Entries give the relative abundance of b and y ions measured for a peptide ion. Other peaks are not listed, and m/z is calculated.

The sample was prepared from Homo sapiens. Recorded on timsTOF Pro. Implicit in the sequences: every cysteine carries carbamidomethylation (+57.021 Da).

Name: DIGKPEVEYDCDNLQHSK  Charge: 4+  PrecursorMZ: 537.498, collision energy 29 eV
363.698 [100] y6(2+)
1116.474 [99] y9
499.262 [94] y4
234.145 [87] y2
511.287 [67] b5
371.204 [59] y3
726.389 [59] y6
754.328 [58] y12(2+)
558.741 [54] y9(2+)
704.794 [49] y11(2+)
868.441 [44] b8
612.346 [43] y5
841.416 [42] y7
573.769 [42] b10(2+)
739.398 [42] b7
867.375 [42] y14(2+)
286.140 [40] b3
229.118 [39] b2
640.330 [30] b6
1001.447 [30] y8
768.320 [24] b13(2+)

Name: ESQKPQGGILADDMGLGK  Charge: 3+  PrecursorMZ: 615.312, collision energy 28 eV
806.371 [100] y8
620.307 [85] y6
463.241 [53] b9(2+)
406.698 [48] b8(2+)
735.334 [48] y7
460.231 [36] y9(2+)
857.943 [33] y17(2+)
519.783 [32] b10(2+)
686.350 [32] y14(2+)
374.240 [31] y4
317.218 [30] y3
919.455 [29] y9
812.390 [27] b8
925.474 [23] b9
555.301 [21] b11(2+)
505.280 [20] y5
698.347 [20] b6
755.368 [17] b7
1089.561 [17] y11
1146.582 [16] y12

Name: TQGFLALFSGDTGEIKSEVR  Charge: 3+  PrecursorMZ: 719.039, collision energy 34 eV
567.293 [100] y10(2+)
861.457 [81] y16(2+)
769.396 [79] y14(2+)
434.203 [78] b4
274.187 [68] y2
490.262 [62] y4
712.854 [62] y13(2+)
595.804 [56] y11(2+)
618.357 [55] y5

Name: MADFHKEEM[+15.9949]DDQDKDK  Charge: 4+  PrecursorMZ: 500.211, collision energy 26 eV
374.677 [100] y6(2+)
494.713 [71] b8(2+)
390.235 [70] y3
505.262 [53] y4
633.320 [49] y5
863.374 [38] y7
730.334 [37] b6
748.347 [16] y6

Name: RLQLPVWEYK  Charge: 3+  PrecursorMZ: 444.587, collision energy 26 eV
411.213 [100] y6(2+)
707.456 [88] b6
724.366 [74] y5
625.298 [74] y4
511.335 [67] b4
439.219 [59] y3
398.251 [55] b3
310.176 [53] y2
821.419 [40] y6

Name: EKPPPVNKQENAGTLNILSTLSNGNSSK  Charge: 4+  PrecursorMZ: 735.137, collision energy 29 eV
693.316 [100] y7
859.447 [98] b16(2+)
454.228 [93] y9(2+)
648.372 [90] b6
915.989 [88] b17(2+)
452.250 [87] b4
492.241 [82] y5
972.531 [75] b18(2+)
1016.047 [74] b19(2+)
802.426 [70] b15(2+)
321.177 [65] y3
606.284 [59] y6
497.744 [56] y10(2+)
762.414 [56] b7
994.480 [52] y10
695.360 [51] b13(2+)
803.426 [47] y16(2+)
355.198 [46] b3
806.400 [45] y8
960.487 [42] y19(2+)
435.220 [37] y4
907.448 [35] y9
745.884 [28] b14(2+)
1107.564 [28] y11
1066.571 [22] b20(2+)
890.509 [20] b8
724.391 [18] y14(2+)
554.286 [7] y11(2+)

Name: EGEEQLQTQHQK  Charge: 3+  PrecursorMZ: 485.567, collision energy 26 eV
441.743 [100] y7(2+)
385.201 [89] y6(2+)
316.114 [57] b3
641.337 [53] y5
573.215 [49] b5
663.326 [47] y11(2+)
412.230 [47] y3
321.172 [44] y5(2+)
882.479 [43] y7
590.765 [42] b10(2+)
634.815 [42] y10(2+)
275.171 [38] y2
769.395 [36] y6
570.294 [35] y9(2+)
505.773 [28] y8(2+)
540.289 [26] y4
1139.580 [5] y9

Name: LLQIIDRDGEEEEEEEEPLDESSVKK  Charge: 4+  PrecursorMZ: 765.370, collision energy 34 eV
501.777 [100] y9(2+)
468.318 [97] b4
355.234 [95] b3
964.442 [79] b16(2+)
1002.547 [73] y9
339.195 [71] y6(2+)
484.282 [71] b8(2+)
953.426 [71] y16(2+)
706.357 [69] b12(2+)
1046.458 [66] y18(2+)
227.175 [63] b2
888.905 [55] y15(2+)
967.557 [54] b8
905.494 [52] y8
759.862 [50] y13(2+)
275.208 [49] y2
824.383 [48] y14(2+)
1239.536 [48] y21(2+)
677.383 [47] y6
695.341 [46] y12(2+)
852.530 [46] b7
630.820 [44] y11(2+)
461.308 [33] y4
1131.589 [31] y10
566.298 [30] y10(2+)
792.410 [30] y7
1389.674 [29] y12
1028.963 [7] b17(2+)
548.340 [6] y5

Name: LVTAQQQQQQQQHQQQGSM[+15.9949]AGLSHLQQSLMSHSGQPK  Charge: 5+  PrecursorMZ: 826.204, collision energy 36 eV
513.303 [100] b5
871.409 [60] y8
370.688 [53] y7(2+)
244.166 [49] y2
664.325 [45] y12(2+)
492.750 [43] y9(2+)
429.246 [35] y4
653.337 [33] y6
1199.584 [29] y11
213.160 [28] b2
1163.057 [28] y22(2+)
789.396 [27] y14(2+)
1038.004 [26] b18(2+)
1025.537 [23] b9
832.912 [22] y15(2+)
385.245 [22] b4
1071.525 [21] y10
917.965 [19] y17(2+)
897.479 [18] b8
641.362 [17] b6
740.369 [11] y7
516.278 [6] y5

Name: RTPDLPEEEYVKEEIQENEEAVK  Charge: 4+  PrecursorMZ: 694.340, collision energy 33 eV
583.320 [100] b5
470.236 [33] b4
914.952 [29] b15(2+)
818.389 [28] y7
978.981 [26] b16(2+)
530.269 [25] y9(2+)
723.360 [23] y12(2+)
983.468 [22] y16(2+)
1047.989 [21] y17(2+)
772.894 [20] y13(2+)
854.425 [20] y14(2+)
793.888 [19] b13(2+)
340.690 [19] b6(2+)
946.448 [18] y8
469.733 [17] b8(2+)
1059.532 [17] y9
689.346 [16] y6
809.415 [15] b7
317.218 [14] y3
938.458 [14] b8
729.367 [12] b12(2+)
446.261 [12] y4
575.304 [11] y5
1329.632 [11] b11
1067.500 [11] b9
858.410 [10] b14(2+)
680.373 [10] b6
1230.564 [10] b10

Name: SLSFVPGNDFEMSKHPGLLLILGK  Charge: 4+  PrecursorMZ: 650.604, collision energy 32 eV
768.453 [100] y14(2+)
769.555 [92] y7
841.987 [90] y15(2+)
430.302 [83] y4
543.386 [72] y5
638.411 [64] y12(2+)
462.318 [59] y9(2+)
826.576 [56] y8
1033.559 [51] y19(2+)
956.522 [47] y17(2+)
985.032 [45] y18(2+)
534.292 [43] b5
1060.688 [43] y10
656.471 [41] y6
288.155 [36] b3
923.629 [26] y9
317.218 [21] y3

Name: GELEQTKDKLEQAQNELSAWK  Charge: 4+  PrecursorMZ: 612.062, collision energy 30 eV
604.345 [100] y5
894.468 [97] y15(2+)
571.806 [88] b10(2+)
636.328 [77] b11(2+)
404.229 [67] y3
429.198 [66] b4
333.192 [63] y2
1029.521 [61] b9
733.388 [60] y6
491.261 [57] y4
300.155 [51] b3
975.489 [42] y8
856.926 [42] b15(2+)
921.447 [39] b16(2+)
557.257 [39] b5
847.431 [34] y7
700.357 [17] b12(2+)
830.420 [8] y14(2+)
735.875 [7] b13(2+)

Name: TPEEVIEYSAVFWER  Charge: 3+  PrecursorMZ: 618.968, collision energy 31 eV
637.309 [100] y4
736.378 [71] y5
556.261 [49] b5
798.388 [46] b7
669.345 [41] b6
490.241 [37] y3
807.415 [25] y6
529.259 [20] y8(2+)
457.193 [20] b4
319.158 [18] y4(2+)
894.447 [16] y7
368.692 [13] y5(2+)
1048.483 [12] b9
877.425 [10] y14(2+)
764.378 [9] y12(2+)
1057.510 [8] y8
328.150 [8] b3
1119.521 [8] b10
1299.637 [8] y10
961.451 [5] b8
1186.553 [5] y9
304.162 [3] y2